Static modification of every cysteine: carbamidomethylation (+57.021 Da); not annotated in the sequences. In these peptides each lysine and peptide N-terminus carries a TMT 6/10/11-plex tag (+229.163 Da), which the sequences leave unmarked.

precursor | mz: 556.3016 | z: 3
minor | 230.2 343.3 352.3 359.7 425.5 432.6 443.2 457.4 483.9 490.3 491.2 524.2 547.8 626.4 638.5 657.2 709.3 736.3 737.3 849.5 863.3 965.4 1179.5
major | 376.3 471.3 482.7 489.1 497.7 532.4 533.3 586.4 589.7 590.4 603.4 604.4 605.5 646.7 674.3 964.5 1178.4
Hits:
1. QCSMLDVDLK 0.99
PTMs: only the fixed ones | Calculated monoisotopic mass: 1665.8836 Da | Precursor mass error: -0.4 ppm | Share of listed intensity explained: 75% | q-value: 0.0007 | Neutral mass: 1665.883 Da | Stretches of unproven order: Q1-M4
Labelled peaks:
mz,ion
646.7,b(9)^2
376.3,y(1)
532.4,b(7)^2
489.1,y(2)
471.3,y(2)-H2O
604.4,y(3)
482.7,b(6)^2
586.4,y(3)-H2O
605.5,y(3)+i
964.5,b(6)
1178.4,b(8)
589.7,b(8)^2
425.5,b(5)^2
736.3,b(4)
457.4,y(6)-H2O^2
965.4,b(6)+i
352.3,y(4)^2
849.5,b(5)
1179.5,b(8)+i

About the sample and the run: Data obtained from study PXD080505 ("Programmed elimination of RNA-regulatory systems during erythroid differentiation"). The study covers Homo sapiens and Mus musculus. Experimental condition: material: sorted blood reticulocytes; method: TMT multiplexed, SPS-MS3 with FAIMS; fraction: BPRP fraction 04. Proteins were cut into peptides with trypsin. Tandem mass spectra were obtained by CID. MS2 resolution: low (0.5 m/z tolerance).